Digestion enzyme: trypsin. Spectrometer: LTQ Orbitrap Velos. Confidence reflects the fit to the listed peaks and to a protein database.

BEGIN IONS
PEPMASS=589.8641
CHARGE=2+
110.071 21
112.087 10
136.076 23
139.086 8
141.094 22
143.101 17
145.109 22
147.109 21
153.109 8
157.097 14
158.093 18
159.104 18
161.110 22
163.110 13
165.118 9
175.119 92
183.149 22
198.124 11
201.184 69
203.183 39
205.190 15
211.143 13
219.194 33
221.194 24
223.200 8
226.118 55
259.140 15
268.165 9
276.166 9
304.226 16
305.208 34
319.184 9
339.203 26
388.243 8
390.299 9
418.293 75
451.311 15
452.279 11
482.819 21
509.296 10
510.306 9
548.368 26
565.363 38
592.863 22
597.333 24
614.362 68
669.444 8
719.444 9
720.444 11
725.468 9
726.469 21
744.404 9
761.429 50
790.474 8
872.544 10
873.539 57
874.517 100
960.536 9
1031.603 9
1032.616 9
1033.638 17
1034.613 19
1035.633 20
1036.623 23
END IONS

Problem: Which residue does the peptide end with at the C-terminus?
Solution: Arginine, written R.

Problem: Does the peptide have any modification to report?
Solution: Yes. Modification entry: an iTRAQ 8-plex tag on the N-terminus.

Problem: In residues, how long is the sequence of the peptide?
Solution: Residues: 7.

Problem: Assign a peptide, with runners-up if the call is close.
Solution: [iTRAQ8plex]-LFPQLTR
Probability correct: 0.98
Alternatives: nothing close

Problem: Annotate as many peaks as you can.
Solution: 112.09 -> imm. R-NH3; 158.09 -> y1-NH3; 175.12 -> y1; 259.14 -> y2-NH3; 276.17 -> y2; 339.20 -> int(PQL); 390.30 -> a1; 418.29 -> b1; 565.36 -> b2; 597.33 -> y5-NH3; 614.36 -> y5; 744.40 -> y6-NH3; 761.43 -> y6; 790.47 -> b4

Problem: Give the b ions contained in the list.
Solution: b1, b2 and b4.